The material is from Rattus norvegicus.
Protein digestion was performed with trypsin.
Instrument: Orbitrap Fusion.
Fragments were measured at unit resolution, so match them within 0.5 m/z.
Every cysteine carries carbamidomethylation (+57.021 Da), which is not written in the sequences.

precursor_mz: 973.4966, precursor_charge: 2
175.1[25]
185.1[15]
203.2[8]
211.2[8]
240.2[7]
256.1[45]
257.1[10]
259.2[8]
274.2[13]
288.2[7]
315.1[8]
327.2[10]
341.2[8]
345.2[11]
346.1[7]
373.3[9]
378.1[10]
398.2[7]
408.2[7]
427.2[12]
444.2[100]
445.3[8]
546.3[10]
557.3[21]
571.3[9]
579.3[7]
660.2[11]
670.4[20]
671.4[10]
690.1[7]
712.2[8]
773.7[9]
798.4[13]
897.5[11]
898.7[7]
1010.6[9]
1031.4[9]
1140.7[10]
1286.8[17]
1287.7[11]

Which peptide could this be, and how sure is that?
DSAVASEFELVQLLPGDR (prob. 0.99)

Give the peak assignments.
m/z 444.2: y(4) or b(5)
m/z 256.1: b(3)-18
m/z 175.1: a(2) or y(1)
m/z 557.3: y(5)
m/z 670.4: y(6)
m/z 1286.8: y(11)
m/z 185.1: b(2)-18
m/z 274.2: b(3)
m/z 798.4: y(7)
m/z 427.2: y(4)-17 or b(5)-17
m/z 345.2: a(4)
m/z 897.5: y(8)
m/z 1287.7: y(11) iso1
m/z 660.2: b(7)
m/z 671.4: y(6) iso1
m/z 1010.6: y(9)
m/z 373.3: b(4)
m/z 1031.4: b(10)-18
m/z 203.2: b(2)
m/z 898.7: y(8) iso1

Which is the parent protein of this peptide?
RAB2, member RAS oncogene family-like (Ralgdsl2, A0ABZ3NN63), residues 691 to 708.

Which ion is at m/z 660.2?
It is b(7) at m/z 660.2: the first 7 residues (DSAVASE), charge 1+.

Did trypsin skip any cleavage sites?
No.